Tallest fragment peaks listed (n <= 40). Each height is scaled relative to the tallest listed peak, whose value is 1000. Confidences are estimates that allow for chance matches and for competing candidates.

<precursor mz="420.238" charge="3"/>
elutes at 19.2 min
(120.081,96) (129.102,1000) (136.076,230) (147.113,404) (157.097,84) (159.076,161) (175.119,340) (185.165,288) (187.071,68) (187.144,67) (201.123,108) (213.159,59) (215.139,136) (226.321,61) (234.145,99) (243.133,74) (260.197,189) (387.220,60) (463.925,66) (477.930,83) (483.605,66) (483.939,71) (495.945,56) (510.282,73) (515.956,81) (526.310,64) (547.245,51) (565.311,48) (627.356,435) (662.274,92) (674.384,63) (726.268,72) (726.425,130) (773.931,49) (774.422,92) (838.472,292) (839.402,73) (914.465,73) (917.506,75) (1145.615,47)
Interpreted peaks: {"y1": 147.113, "y2": 260.197, "y6": 674.384, "y8": 917.506, "y10": 1145.615, "b2": 243.133, "y1-H2O": 129.102, "a2": 215.139}
Rank 1: IEVDKNGKDIK
Chance of being right: 99%
Other possibilities: none in contention
Mods: none | Monoisotopic mass: 1257.6929 Da | Matched intensity: 35% | Backbone bonds with an ion: 6 of 10 | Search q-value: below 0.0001 | Protein: Versican core protein (Fragments) (Vcan, Q9ERB4) | Location: 69-79 | Taxon: Rattus norvegicus | Neutral mass: 1257.692 Da | Residues the ladder does not order: D4-K5, N6-D9

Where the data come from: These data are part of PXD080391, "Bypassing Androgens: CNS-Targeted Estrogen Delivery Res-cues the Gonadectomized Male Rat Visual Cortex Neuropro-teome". Sample species: Rattus norvegicus. The sample: strain: Brown Norway; material: visual cortex. Digestion protease: trypsin. Instrument for these spectra: Orbitrap Exploris 480.